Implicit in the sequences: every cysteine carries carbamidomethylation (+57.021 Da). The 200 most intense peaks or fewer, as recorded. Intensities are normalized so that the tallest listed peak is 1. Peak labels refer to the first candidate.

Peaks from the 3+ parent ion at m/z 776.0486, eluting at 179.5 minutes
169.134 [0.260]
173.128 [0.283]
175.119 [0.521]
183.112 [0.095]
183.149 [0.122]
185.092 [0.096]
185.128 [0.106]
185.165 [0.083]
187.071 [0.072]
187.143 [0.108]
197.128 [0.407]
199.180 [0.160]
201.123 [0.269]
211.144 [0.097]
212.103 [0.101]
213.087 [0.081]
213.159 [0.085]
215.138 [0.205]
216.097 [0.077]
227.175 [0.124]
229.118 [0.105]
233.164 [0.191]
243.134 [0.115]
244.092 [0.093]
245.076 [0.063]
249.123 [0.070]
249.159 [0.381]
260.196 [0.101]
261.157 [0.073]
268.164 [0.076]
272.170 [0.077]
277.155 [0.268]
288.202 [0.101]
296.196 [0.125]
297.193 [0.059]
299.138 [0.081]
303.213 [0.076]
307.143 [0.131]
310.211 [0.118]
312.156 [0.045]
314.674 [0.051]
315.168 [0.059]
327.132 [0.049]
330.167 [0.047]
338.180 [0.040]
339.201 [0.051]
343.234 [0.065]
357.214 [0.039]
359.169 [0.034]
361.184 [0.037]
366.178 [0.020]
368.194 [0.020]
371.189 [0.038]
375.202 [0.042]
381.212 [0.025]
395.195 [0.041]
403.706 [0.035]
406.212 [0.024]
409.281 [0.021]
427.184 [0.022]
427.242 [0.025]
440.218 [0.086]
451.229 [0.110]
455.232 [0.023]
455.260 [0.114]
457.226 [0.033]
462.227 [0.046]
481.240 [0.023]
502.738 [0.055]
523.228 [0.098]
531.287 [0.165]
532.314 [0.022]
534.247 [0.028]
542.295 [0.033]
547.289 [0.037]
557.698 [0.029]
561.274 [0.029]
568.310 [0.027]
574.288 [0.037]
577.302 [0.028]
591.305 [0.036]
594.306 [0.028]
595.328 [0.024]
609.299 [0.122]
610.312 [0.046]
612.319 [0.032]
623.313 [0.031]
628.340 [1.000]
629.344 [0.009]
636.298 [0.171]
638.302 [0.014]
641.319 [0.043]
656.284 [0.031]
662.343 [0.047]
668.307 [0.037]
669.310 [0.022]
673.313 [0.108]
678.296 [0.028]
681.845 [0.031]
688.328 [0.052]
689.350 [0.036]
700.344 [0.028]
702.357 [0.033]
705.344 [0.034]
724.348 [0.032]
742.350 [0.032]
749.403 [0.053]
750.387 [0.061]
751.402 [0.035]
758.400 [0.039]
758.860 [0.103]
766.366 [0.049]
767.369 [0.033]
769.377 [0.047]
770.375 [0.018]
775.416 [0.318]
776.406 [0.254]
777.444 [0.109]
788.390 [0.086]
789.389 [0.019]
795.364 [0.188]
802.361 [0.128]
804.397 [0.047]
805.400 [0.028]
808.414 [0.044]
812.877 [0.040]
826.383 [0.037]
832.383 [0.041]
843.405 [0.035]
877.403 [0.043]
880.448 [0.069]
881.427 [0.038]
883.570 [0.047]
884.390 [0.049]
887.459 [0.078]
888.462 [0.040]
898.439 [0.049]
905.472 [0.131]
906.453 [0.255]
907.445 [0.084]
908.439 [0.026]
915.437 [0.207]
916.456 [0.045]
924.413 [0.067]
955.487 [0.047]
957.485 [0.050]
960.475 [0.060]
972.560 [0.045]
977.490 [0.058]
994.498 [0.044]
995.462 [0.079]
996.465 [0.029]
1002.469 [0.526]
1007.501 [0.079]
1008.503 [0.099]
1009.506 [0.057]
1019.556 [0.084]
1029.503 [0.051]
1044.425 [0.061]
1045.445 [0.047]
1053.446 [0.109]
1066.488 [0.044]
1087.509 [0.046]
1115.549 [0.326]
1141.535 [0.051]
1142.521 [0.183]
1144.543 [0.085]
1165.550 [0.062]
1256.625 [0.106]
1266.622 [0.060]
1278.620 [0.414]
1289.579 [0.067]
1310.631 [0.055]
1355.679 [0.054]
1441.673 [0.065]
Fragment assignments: no assignments
Best candidate: unidentified

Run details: This sample is of Schistosoma mansoni origin. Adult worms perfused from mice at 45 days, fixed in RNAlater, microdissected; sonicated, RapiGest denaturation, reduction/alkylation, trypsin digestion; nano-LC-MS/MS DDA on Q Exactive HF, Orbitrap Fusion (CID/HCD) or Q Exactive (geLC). Sample conditions: material: male posterior third (back end); time: adult, 45 days after mouse infection; sex: male. Digestion: trypsin.